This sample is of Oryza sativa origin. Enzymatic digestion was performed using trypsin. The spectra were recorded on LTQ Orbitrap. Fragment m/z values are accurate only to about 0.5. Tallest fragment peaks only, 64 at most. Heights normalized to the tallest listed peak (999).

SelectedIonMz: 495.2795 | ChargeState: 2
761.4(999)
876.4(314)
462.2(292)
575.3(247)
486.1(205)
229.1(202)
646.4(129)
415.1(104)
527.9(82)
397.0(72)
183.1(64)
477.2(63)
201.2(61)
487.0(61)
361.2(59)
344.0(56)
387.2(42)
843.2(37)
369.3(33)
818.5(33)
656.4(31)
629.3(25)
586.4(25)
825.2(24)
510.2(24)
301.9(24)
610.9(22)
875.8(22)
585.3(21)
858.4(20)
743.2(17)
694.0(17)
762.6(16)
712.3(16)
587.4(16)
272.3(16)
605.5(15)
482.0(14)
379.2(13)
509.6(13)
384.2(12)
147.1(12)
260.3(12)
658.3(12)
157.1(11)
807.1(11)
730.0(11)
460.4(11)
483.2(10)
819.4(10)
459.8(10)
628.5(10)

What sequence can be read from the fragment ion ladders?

Since the precursor at m/z 495.2795 has charge 2+, its neutral mass is 988.544 Da.

y ions in order from the C-terminus, measured from water plus a proton (19.018):
y ion 361.2: +342.2 = a gap, perhaps R + W
y ion 462.2: +101.0 = T
y ion 575.3: +113.1 = L/I
y ion 646.4: +71.1 = A
y ion 761.4: +115.0 = D
y ion 876.4: +115.0 = D
Last y -> MH+ (whole peptide): 113.2 = L/I

b series read N-terminus first; origin at a proton (1.007):
b2 229.1: +228.1 = a gap, perhaps D + L/I, or E + V, or M + P, or N + N
b3 344.0: +114.9 = D
b4 415.1: +71.1 = A

From these steps alone: LDDALT[342.2]. L = Leu or Ile.

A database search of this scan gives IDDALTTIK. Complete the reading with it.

- TIK: calculated 342.227, observed 342.2
The whole peptide comes to 988.544 Da, against 988.544 measured.

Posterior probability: 99%
Matched peaks: 229.1 [b2] | 344.0 [b3] | 361.2 [y3] | 387.2 [a4] | 415.1 [b4] | 462.2 [y4] | 486.1 [prec-H2O^2] | 510.2 [b5-H2O] | 575.3 [y5] | 646.4 [y6] | 761.4 [y7] | 858.4 [y8-H2O] | 876.4 [y8]